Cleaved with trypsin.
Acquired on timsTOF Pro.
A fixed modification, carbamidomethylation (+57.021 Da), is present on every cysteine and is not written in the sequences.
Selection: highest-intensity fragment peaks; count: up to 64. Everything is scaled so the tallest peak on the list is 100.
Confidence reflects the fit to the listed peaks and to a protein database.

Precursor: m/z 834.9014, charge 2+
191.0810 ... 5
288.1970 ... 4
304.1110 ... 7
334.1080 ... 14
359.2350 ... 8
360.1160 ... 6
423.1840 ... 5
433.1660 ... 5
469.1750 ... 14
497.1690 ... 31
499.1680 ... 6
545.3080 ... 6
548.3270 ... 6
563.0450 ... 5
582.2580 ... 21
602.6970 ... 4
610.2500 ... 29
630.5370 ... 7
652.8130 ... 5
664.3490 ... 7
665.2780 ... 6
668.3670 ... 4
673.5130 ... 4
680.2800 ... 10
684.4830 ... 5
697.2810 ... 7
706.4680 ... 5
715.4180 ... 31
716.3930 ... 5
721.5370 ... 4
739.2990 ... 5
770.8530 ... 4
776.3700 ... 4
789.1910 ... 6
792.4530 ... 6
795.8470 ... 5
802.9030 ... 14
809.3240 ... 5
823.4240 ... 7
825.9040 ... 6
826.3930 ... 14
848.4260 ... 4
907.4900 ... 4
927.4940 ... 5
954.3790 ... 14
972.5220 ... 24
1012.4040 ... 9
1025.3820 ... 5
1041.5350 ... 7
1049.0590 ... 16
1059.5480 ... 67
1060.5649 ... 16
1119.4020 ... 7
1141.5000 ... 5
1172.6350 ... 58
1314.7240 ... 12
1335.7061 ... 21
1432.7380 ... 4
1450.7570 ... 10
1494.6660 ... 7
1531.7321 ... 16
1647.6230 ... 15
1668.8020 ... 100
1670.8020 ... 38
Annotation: y2 (288.20), y3 (359.24), y4 (545.31), y6 (715.42), y8 (972.52), y9 (1059.55), y10 (1172.64), y11 (1335.71), y11 2+ (668.37), y12 (1450.76), b3 (334.11), b4 (497.17), b5 (610.25), b6 (697.28), b8 (954.38), b13 (1494.67), y9-H2O (1041.54), y12-H2O (1432.74), b4-CH4SO (433.17), a2 (191.08), a4 (469.18), a5 (582.26), p-CH4SO 2+ (802.90), p-H2O 2+ (825.90), p-NH3 2+ (826.39), p (1668.80)
Putative peptide: M[Oxidation]ADYISQEGLWAIR
Confidence: near certain
Runners-up: -
Elemental formula: C74H113N19O23S | Monoisotopic mass: 1667.7977 Da | Cleavages seen: 10 of 13 | Neutral mass: 1667.788 Da | Order not fixed by the main ion series: M1-A2, Q7-E8, G9-L10